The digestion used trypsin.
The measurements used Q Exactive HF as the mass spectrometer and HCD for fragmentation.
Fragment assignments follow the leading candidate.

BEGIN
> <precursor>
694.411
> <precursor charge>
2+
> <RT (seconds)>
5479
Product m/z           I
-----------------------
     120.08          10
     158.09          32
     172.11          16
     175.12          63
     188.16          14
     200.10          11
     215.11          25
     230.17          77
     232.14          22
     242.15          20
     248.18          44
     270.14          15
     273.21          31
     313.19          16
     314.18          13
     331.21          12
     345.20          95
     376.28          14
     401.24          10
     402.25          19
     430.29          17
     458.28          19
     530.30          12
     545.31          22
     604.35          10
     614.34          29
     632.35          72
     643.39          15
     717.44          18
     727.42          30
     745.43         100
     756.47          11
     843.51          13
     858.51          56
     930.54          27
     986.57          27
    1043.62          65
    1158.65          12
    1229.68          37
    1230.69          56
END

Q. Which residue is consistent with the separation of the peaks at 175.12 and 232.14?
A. The gap equals 57.02 and corresponds to glycine (G), which has a residue mass of 57.02.

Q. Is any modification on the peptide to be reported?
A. Yes, the peptide bears a TMT 6/10/11-plex tag on the N-terminus.

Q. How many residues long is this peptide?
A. A total of 11 residues.

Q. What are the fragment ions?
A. 158.09 is y1-17 | 172.11 is int(QA-28) | 175.12 is y1 | 200.10 is int(QA) | 215.11 is y2-17 | 230.17 is whole tag | 232.14 is y2 | 242.15 is int(LQ) | 313.19 is int(LQA) | 314.18 is y3-17 | 331.21 is y3 | 345.20 is b1 | 401.24 is int(LSSL) | 402.25 is y4 | 430.29 is a2 | 458.28 is b2 | 530.30 is y5 | 545.31 is b3 | 604.35 is a4 | 614.34 is b4-18 | 632.35 is b4 | 643.39 is y6 | 717.44 is a5 | 727.42 is b5-18 | 745.43 is b5 | 756.47 is y7 | 843.51 is y8 | 858.51 is b6 | 930.54 is y9 | 986.57 is b7 | 1043.62 is y10

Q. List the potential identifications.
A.
1. (tmt)-DLSSLLQAVGR (99%)

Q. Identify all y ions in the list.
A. y1, y2, y3, y4, y5, y6, y7, y8, y9 and y10.

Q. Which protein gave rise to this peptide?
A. Exportin-6 (Xpo6, Q924Z6), residues 556 to 566.